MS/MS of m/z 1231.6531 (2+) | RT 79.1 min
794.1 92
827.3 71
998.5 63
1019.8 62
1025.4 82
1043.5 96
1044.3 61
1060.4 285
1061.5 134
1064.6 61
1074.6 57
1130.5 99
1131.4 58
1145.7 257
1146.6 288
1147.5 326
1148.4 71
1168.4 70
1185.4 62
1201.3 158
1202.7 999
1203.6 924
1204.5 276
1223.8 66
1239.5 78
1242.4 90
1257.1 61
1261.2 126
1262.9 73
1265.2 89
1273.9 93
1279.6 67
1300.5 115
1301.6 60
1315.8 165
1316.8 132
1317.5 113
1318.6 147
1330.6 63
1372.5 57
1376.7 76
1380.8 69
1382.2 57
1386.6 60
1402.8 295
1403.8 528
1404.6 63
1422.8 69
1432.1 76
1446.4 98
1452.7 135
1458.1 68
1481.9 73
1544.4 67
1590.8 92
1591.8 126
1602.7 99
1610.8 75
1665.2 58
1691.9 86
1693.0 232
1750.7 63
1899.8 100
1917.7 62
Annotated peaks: 1202.7 y(9), 1203.6 y(9)+i, 1147.5 b(10), 1402.8 y(11), 1060.4 b(9), 1145.7 y(8), 1315.8 y(10), 1061.5 b(9)+i, 1316.8 y(10)+i, 1300.5 b(12)-17, 1317.5 b(12), 1899.8 b(17)-17, 1130.5 b(10)-17, 1043.5 b(9)-17, 1590.8 y(13), 1691.9 y(14), 1148.4 b(10)+i, 1386.6 a(13), 1301.6 b(12)-17+i, 1131.4 b(10)-17+i
Candidate sequences:
#1 NWIEEVTGMSIGPNFQLGLK[+229.1629] 0.90
PTMs: a TMT 6/10/11-plex tag on K20; Calculated mass: 2461.2878 Da; Error: +1.6 ppm; Matched intensity: 50%; Bond coverage: 6 of 19; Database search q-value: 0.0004; Measured neutral mass: 2461.292 Da; Order not fixed by the main ion series: N1-V6, G8-M9, P13-K20

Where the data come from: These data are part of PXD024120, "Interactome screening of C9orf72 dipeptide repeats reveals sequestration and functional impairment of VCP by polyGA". Material from Homo sapiens was analysed. Experimental condition: strain: HEK293T; material: cells; extract: streptavidin pull-down of biotinylated proteins; mixed conditions: BioID2 alone, BioID2-polyGP, -polyGA, -polyPA, -polyGR, -polyPR, pools. Digestion of the proteins employed trypsin. Instrument: Orbitrap Fusion Lumos (fragmentation by CID). Expect fragment mass errors of up to 0.5 m/z.